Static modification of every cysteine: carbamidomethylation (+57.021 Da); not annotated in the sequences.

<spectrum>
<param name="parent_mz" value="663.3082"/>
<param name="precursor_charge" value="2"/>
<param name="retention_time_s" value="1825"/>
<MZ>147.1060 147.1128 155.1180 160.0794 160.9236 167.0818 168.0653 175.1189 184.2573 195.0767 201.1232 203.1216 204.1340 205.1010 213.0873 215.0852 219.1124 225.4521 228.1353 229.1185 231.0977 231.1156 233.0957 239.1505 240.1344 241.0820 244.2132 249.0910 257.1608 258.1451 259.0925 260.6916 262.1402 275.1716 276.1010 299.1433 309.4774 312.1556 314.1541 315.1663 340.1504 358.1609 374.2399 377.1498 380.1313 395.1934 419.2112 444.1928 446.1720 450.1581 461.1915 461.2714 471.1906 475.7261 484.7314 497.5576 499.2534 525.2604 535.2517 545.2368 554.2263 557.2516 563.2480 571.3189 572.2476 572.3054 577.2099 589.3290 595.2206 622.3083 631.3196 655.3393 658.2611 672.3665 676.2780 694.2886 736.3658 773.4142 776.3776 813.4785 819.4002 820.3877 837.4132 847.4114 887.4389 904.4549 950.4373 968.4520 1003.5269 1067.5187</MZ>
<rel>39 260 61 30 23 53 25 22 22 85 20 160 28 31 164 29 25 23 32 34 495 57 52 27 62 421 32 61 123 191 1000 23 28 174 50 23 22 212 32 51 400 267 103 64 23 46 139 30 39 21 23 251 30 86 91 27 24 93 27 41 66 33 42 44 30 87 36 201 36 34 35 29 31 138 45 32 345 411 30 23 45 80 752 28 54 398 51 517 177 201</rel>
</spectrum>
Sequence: EEVMTM[Oxidation]QSVQK
Reliability: 99%
Modifications: oxidation on M6
Error: +1.2 ppm
Intensity explained: 81%
Stretches of unproven order: none
Annotation:
147.1128 y1
201.1232 int. EV-CO
203.1216 int. VM-CO
205.1010 int. MT-CO
215.0852 int. MT-H2O
228.1353 int. VQ
229.1185 int. EV
231.0977 a2
231.1156 int. VM
233.0957 int. MT
241.0820 b2-H2O
249.0910 int. TM[Oxidation]
257.1608 y2-H2O
258.1451 y2-NH3
259.0925 b2
275.1716 y2
276.1010 int. M[Oxidation]Q
315.1663 int. QSV
340.1504 b3-H2O
358.1609 b3
374.2399 y3
377.1498 int. TM[Oxidation]Q
380.1313 int. MTM[Oxidation]
419.2112 y7^2
461.2714 y4
471.1906 b4-H2O
475.7261 y8-H2O^2
484.7314 y8^2
525.2604 y9-H2O^2
571.3189 y5-H2O
572.3054 y5-NH3
589.3290 y5
672.3665 y6-CH4SO
736.3658 y6
773.4142 y7-CH4SO
819.4002 y7-H2O
820.3877 y7-NH3
837.4132 y7
904.4549 y8-CH4SO
950.4373 y8-H2O
968.4520 y8
1003.5269 y9-CH4SO
1067.5187 y9

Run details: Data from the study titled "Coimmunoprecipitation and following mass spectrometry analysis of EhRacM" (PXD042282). Derived from Entamoeba histolytica HM-1:IMSS. Sample conditions: strain: HM-1:IMSS; material: trophozoites; genotype: empty vector (pEhEx-HA mock); treatment: DSP crosslinking; medium: BIS medium; extract: anti-HA co-immunoprecipitation eluate. Enzyme used for proteolysis: trypsin. Acquired on Orbitrap Fusion Lumos.